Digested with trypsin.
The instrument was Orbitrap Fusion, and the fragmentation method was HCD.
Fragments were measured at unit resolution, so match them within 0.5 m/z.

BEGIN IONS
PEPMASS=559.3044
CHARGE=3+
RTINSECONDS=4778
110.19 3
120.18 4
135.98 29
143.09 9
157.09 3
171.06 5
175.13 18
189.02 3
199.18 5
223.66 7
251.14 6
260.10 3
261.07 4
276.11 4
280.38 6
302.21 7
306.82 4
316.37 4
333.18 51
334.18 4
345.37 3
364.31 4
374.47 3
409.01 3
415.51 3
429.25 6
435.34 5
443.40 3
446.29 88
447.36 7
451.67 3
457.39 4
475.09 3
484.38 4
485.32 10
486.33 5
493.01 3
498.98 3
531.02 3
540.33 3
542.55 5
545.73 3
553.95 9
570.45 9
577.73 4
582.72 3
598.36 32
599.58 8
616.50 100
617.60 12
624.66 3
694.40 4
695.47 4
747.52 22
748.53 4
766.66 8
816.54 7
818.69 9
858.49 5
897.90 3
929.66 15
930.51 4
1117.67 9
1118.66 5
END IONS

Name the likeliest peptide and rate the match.
YALHIPYAMGLIGTR - 99%

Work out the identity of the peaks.
  616.50 y6
  446.29 y4
  333.18 y3
  598.36 b5
  135.98 immonium Y
  747.52 y7
  175.13 y1
  929.66 b8
  617.60 y6 M+1
  485.32 b4
  1117.67 b10
  570.45 a5
  818.69 y8
  447.36 y4 M+1
  1118.66 b10 M+1
  858.49 b7
  695.47 b6
  748.53 y7 M+1
  276.11 y2
  930.51 b8 M+1
  110.19 immonium H
  374.47 y7++

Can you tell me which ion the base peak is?
Identity of m/z 616.50: y6 - the last 6 residues (GLIGTR), charge 1+.

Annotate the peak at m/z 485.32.
m/z 485.32 is identified as b4, representing the first 4 residues (YALH), charge 1+.

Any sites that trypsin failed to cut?
Missed sites: 0.